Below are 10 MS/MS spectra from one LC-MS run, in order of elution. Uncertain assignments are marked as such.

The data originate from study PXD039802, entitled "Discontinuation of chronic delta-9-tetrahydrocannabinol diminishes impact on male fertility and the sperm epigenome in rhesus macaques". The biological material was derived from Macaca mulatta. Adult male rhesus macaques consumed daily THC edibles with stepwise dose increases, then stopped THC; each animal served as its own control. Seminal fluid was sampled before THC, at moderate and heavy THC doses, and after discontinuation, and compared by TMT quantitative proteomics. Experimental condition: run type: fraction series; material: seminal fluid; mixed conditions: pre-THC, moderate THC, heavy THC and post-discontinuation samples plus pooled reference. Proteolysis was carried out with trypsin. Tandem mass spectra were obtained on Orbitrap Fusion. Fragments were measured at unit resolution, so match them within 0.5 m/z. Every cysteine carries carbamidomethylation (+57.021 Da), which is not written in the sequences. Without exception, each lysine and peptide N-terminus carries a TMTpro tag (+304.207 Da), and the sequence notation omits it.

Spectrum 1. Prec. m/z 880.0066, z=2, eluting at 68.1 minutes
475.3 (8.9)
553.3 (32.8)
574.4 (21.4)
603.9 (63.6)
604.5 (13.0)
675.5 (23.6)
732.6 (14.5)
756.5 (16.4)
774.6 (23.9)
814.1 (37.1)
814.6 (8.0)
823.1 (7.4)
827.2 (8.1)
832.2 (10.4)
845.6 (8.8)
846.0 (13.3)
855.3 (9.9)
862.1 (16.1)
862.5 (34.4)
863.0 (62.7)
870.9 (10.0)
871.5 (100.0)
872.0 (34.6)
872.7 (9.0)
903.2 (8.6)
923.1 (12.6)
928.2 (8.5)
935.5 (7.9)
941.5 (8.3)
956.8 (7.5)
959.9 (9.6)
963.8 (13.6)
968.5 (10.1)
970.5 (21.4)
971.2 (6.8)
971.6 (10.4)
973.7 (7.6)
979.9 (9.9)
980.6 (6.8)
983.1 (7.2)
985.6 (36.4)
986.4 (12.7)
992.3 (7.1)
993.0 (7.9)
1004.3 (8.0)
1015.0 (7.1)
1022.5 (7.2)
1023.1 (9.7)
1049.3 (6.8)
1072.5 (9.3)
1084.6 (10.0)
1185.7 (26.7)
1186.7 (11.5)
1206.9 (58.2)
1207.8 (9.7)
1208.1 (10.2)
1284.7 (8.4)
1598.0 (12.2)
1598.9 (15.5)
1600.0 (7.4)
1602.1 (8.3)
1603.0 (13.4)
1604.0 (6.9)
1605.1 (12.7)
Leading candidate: GLVTVKPCYN
ID confidence: 99%
Alternatives: none
Calculated mass: 1757.9995 Da
Precursor error: -0.5 ppm
Matched intensity: 42%
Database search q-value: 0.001
Ions assigned: [(475.3, "b2"), (553.3, "y4"), (574.4, "b3"), (603.9, "b6(2+)"), (675.5, "b4"), (732.6, "b8(2+)"), (756.5, "b5-18"), (774.6, "b5"), (814.1, "b9(2+)"), (870.9, "precursor-18(2+)"), (872.0, "precursor-17(2+)"), (985.6, "y5"), (1084.6, "y6"), (1185.7, "y7"), (1186.7, "y7 13C"), (1206.9, "b6"), (1207.8, "b6 13C"), (1284.7, "y8")]

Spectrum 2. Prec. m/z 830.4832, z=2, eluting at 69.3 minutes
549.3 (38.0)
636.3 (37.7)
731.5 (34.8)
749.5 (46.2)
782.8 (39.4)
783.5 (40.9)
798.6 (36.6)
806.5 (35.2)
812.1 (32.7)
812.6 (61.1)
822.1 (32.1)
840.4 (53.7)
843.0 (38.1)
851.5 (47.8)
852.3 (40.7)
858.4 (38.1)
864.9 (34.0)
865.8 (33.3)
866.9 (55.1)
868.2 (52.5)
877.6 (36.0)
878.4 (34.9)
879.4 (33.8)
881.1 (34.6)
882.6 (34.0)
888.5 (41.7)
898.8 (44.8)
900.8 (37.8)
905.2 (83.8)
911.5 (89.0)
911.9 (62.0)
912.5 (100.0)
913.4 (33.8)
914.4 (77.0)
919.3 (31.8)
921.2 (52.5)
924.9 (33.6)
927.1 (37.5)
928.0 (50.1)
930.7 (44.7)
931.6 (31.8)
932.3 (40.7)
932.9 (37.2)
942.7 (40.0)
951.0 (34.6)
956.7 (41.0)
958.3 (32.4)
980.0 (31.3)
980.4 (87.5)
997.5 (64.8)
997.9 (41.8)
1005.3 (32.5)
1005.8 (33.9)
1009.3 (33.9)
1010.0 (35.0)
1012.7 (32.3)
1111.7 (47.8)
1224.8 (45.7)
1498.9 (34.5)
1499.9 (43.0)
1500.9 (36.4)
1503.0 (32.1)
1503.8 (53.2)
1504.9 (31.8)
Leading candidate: MLSLGAGSSTK
ID confidence: 80%
Alternatives: none
Ions assigned: [(549.3, "b2"), (636.3, "b3"), (731.5, "b4-18"), (749.5, "b4"), (783.5, "y5"), (806.5, "b5"), (877.6, "b6"), (911.5, "y7"), (1111.7, "y9"), (1224.8, "y10")]

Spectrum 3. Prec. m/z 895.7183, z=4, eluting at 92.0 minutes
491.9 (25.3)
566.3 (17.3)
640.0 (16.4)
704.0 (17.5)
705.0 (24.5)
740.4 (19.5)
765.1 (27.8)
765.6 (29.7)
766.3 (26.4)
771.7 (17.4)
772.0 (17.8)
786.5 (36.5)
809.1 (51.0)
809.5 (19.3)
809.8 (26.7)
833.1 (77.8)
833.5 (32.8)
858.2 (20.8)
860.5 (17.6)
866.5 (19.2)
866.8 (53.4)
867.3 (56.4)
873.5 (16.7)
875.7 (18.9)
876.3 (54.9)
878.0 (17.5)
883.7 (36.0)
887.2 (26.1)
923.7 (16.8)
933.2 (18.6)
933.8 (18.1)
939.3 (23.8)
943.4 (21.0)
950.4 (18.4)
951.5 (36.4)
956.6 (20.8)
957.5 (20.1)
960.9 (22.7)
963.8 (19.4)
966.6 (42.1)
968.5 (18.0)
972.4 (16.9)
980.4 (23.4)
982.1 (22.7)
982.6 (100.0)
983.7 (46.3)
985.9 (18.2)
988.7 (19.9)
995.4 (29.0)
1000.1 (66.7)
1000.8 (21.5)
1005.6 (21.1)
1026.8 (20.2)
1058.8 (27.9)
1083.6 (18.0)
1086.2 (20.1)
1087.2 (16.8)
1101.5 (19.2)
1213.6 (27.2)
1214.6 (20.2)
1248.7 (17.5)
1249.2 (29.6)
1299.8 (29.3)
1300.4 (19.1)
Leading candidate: CTCYKTEIICCTLIATPVGYDK via the M+1 peak
ID confidence: 55%
Alternatives: none
Ions assigned: [(491.9, "y6(2+)"), (566.3, "y2 or b2"), (786.5, "y4"), (833.1, "b8(2+)"), (982.6, "y6"), (983.7, "y6 13C"), (1083.6, "y7"), (1248.7, "b15(2+)")]

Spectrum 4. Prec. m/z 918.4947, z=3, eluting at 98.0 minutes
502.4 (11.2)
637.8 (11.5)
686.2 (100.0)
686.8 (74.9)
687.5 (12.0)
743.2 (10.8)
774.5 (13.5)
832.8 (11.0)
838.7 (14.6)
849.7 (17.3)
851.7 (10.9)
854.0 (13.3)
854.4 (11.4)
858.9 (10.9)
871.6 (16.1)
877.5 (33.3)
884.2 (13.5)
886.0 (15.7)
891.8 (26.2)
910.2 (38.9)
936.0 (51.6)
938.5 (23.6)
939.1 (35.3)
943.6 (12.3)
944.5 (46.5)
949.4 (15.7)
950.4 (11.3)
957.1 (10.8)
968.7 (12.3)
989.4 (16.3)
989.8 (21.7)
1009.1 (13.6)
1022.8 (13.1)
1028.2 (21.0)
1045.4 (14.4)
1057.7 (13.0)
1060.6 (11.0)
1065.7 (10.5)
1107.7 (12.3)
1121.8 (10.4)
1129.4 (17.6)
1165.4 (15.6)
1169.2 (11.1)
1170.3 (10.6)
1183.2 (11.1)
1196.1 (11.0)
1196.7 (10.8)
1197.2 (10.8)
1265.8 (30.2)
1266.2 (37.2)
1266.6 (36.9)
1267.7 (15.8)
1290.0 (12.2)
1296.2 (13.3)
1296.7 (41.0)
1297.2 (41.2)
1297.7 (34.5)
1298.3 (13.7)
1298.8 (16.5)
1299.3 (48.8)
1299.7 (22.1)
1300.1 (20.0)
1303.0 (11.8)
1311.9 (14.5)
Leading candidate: IMGGVDAEEGKWPWQVSVR via the M+1 peak
ID confidence: 70%
Alternatives: none
Ions assigned: [(774.5, "y6"), (838.7, "y11(2+)"), (854.4, "y7-17"), (871.6, "y7"), (877.5, "b6"), (938.5, "y13(2+)"), (1045.4, "y15(2+)"), (1057.7, "y8"), (1196.7, "b16(2+)"), (1290.0, "b18(2+)")]

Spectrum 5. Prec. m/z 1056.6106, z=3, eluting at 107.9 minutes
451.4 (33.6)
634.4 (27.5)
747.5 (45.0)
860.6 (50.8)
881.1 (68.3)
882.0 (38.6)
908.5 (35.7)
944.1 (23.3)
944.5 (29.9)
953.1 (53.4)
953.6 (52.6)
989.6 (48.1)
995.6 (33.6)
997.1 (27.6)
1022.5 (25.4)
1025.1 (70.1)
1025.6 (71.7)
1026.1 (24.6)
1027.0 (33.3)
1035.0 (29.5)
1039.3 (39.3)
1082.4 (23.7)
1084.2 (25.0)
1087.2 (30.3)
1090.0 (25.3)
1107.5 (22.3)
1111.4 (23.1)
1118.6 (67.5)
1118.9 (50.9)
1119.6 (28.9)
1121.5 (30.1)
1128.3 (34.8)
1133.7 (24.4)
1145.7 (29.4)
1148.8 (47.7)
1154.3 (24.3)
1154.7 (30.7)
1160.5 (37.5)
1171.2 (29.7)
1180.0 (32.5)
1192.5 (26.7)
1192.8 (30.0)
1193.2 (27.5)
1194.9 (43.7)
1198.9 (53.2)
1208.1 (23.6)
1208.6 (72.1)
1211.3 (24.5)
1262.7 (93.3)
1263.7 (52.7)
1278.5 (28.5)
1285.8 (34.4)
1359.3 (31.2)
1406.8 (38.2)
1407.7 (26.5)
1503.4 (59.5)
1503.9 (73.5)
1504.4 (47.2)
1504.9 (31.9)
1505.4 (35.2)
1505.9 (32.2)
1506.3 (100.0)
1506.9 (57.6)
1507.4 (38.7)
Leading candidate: TVELIEEPIKGSPGLSFYFK via the M+1 peak
ID confidence: 99%
Alternatives: none
Calculated mass: 3165.8147 Da
Matched intensity: 32%
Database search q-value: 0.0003
Ions assigned: [(451.4, "y1"), (634.4, "b3"), (747.5, "b4"), (860.6, "b5"), (881.1, "b10(2+)"), (908.5, "y4"), (944.1, "b12-18(2+)"), (953.1, "b12(2+)"), (989.6, "b6"), (995.6, "y5"), (1025.1, "y13(2+)"), (1090.0, "y14(2+)"), (1118.6, "b7"), (1154.3, "y15(2+)"), (1262.7, "y8"), (1263.7, "y8 13C"), (1406.8, "y10"), (1407.7, "y10 13C")]

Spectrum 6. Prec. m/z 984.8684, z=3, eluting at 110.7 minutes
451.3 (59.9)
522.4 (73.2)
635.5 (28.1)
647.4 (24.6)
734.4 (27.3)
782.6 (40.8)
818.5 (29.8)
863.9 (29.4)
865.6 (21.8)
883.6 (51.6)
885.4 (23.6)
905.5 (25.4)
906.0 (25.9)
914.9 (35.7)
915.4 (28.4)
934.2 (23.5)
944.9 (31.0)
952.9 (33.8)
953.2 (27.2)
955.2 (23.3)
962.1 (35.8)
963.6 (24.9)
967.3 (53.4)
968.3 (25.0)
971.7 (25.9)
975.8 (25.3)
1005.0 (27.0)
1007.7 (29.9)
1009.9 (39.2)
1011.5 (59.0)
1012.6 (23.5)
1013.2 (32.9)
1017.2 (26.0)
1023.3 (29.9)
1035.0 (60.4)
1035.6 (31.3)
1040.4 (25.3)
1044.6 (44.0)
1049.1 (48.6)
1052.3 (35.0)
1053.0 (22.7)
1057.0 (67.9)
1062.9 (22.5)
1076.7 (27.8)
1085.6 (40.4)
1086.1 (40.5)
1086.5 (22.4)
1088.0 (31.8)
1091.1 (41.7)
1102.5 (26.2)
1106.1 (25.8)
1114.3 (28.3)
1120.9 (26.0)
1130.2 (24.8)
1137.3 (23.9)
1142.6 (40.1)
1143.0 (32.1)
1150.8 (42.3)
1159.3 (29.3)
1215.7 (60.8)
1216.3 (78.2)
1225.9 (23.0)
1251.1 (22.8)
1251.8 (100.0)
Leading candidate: VGADNHMLPLDCVTLQTFLAK via the M+1 peak
ID confidence: 98%
Alternatives: none
Calculated mass: 2950.5906 Da
Matched intensity: 37%
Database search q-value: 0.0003
Ions assigned: [(451.3, "y1"), (522.4, "y2"), (635.5, "y3"), (647.4, "b4"), (734.4, "b11(2+)"), (782.6, "y4"), (863.9, "b13(2+)"), (865.6, "y5-18"), (883.6, "y5"), (905.5, "y13(2+) or b14-18(2+)"), (914.9, "b14(2+)"), (953.2, "y14-18(2+)"), (962.1, "y14(2+)"), (1011.5, "y6 or b7-18"), (1035.0, "b16(2+)"), (1076.7, "b17-18(2+)"), (1085.6, "b17(2+)"), (1142.6, "b8"), (1159.3, "b18(2+)"), (1215.7, "b19(2+)"), (1225.9, "y8"), (1251.1, "b20(2+)")]

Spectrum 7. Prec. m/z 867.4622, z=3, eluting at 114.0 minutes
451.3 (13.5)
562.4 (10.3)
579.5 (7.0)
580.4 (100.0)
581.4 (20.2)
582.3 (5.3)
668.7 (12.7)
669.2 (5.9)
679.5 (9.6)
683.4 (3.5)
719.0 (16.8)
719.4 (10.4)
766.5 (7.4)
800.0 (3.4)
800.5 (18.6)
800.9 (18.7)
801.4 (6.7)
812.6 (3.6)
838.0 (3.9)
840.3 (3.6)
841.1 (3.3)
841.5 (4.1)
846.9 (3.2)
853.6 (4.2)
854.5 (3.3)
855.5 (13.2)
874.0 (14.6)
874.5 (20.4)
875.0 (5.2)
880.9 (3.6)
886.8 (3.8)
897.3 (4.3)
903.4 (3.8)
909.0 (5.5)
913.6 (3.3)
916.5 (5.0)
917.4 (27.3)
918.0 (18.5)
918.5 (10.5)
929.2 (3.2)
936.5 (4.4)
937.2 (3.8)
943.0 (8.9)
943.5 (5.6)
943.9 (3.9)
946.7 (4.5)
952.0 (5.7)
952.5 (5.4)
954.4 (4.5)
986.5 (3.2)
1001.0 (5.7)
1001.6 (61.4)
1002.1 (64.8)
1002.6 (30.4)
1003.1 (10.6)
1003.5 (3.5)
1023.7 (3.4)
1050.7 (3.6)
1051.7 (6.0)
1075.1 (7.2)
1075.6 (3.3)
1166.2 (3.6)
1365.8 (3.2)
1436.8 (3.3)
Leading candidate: QQTQFLWEAYFSSVEK via the M+1 peak
ID confidence: 99%
Alternatives: none
Calculated mass: 2598.3615 Da
Matched intensity: 45%
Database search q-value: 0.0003
Ions assigned: [(451.3, "y1"), (562.4, "y2-18"), (580.4, "y2"), (581.4, "y2 13C"), (679.5, "y3"), (683.4, "b8(2+)"), (719.0, "b9(2+)"), (766.5, "y4"), (800.5, "b10(2+)"), (853.6, "y5"), (874.0, "b11(2+)"), (917.4, "b12(2+)"), (1001.6, "b14-18(2+)"), (1050.7, "b6"), (1365.8, "b8"), (1436.8, "b9")]

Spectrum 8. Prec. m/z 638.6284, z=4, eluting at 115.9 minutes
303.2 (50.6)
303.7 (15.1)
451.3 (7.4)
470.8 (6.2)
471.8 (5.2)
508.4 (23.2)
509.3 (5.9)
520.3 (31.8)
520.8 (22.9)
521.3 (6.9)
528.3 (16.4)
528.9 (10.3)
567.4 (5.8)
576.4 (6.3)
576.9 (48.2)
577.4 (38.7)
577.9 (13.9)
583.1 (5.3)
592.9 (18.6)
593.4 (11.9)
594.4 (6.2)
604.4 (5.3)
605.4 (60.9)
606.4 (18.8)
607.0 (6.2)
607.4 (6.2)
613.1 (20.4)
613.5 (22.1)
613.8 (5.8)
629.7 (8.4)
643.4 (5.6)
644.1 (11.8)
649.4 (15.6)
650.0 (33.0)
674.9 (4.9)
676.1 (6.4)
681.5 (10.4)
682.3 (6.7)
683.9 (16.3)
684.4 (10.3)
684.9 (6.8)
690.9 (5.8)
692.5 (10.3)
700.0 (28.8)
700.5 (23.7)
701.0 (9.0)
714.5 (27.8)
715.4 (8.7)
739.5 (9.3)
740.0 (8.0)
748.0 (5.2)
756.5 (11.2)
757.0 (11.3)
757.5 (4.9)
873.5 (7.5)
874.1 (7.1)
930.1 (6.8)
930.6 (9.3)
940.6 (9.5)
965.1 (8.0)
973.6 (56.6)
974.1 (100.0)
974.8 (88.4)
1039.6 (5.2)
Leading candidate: YVFPEVLLTEIHLSPGK via the M+1 peak
ID confidence: 99%
Alternatives: none
Calculated mass: 2549.4754 Da
Matched intensity: 45%
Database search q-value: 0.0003
Ions assigned: [(303.2, "y3(2+)"), (451.3, "y1"), (508.4, "y2"), (509.3, "y2 13C"), (520.3, "b6(2+)"), (528.3, "y7(2+)"), (567.4, "b2"), (576.9, "b7(2+)"), (592.9, "y8(2+)"), (605.4, "y3"), (606.4, "y3 13C"), (643.4, "y9(2+)"), (683.9, "b9(2+)"), (692.5, "y4"), (700.0, "y10(2+)"), (714.5, "b3"), (715.4, "b3 13C"), (739.5, "b10-18(2+)"), (756.5, "y11(2+)"), (873.5, "b12(2+)"), (930.1, "b13(2+)"), (940.6, "b5"), (973.6, "b14(2+)"), (1039.6, "b6")]

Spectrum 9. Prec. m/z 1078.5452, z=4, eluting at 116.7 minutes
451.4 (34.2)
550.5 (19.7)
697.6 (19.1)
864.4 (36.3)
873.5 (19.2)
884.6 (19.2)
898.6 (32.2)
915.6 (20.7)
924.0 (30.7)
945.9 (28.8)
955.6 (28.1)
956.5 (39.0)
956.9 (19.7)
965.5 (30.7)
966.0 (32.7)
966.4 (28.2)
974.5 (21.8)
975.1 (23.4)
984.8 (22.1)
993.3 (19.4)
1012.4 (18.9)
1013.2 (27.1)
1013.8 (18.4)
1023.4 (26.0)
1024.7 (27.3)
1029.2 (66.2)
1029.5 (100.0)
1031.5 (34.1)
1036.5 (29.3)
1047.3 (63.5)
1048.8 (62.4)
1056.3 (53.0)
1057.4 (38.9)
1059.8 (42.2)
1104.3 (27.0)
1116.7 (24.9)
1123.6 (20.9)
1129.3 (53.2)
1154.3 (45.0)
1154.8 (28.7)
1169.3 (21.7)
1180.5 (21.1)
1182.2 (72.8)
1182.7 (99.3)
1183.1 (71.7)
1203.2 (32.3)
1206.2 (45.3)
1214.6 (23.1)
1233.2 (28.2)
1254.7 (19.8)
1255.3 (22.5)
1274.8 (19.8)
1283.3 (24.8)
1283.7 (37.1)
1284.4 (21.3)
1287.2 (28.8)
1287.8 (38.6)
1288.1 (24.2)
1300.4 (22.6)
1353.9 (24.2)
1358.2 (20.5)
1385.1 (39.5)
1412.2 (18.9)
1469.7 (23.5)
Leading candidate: NLQHYYSYDGSLTTPPCTENVHWFVLADFVK via the M+1 peak
ID confidence: 30%
Alternatives: NLQHYYSYDGSLTTPPCTEN(deam)VHWFVLADFVK (30%)
Ions assigned, assuming the first: [(451.4, "y1"), (550.5, "y2"), (697.6, "y3"), (873.5, "b12(2+)"), (924.0, "b13(2+)"), (974.5, "b14(2+)"), (1123.6, "b6"), (1182.2, "y17(2+)"), (1283.3, "y19(2+)"), (1412.2, "y22(2+)"), (1469.7, "y23(2+)")]

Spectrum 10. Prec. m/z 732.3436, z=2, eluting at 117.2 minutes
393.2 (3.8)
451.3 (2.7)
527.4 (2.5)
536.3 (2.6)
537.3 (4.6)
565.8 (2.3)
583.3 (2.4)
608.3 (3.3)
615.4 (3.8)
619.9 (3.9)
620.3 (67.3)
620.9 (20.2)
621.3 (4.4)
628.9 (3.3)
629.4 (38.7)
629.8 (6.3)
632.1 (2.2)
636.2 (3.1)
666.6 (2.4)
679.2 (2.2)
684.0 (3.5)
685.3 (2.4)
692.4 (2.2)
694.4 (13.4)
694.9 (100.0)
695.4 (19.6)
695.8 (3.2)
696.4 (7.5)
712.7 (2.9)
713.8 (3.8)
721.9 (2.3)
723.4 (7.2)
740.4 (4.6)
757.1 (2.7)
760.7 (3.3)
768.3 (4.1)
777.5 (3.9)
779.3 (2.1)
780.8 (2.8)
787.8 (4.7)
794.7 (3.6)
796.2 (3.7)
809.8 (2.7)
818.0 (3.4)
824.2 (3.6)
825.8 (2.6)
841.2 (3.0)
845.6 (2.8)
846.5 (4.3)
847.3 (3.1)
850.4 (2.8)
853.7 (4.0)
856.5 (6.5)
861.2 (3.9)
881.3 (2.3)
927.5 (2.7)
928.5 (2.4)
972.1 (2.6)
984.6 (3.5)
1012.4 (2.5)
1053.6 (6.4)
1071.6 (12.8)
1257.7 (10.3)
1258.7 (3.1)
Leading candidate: FMLCAGSWMG
ID confidence: 90%
Alternatives: none
Calculated mass: 1462.6732 Da
Precursor error: -0.4 ppm
Matched intensity: 14%
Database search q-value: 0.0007
Ions assigned: [(393.2, "y3"), (537.3, "y5"), (583.3, "b2"), (608.3, "y6"), (768.3, "y7"), (856.5, "b4"), (927.5, "b5"), (984.6, "b6"), (1012.4, "y9"), (1053.6, "b7-18"), (1071.6, "b7"), (1257.7, "b8"), (1258.7, "b8 13C")]